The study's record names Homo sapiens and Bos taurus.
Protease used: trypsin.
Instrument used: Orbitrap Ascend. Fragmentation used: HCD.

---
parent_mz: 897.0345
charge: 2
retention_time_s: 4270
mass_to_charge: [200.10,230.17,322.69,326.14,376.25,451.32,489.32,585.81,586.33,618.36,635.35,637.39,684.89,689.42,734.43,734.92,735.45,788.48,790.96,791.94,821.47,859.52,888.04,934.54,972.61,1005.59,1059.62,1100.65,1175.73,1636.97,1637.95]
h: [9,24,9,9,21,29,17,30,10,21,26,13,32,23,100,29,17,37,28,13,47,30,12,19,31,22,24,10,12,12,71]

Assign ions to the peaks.
b1 376.25 | y1 451.32 | b4 689.42 | b5 788.48 | b6 859.52 | precursor-H2O(2+) 888.04 | b7 972.61 | y6 1005.59 | b8 1059.62 | y8 1175.73

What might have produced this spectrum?
1) [TMTpro]-AIEAVAISPWK[TMTpro], probability 99%

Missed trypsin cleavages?
No missed cleavages.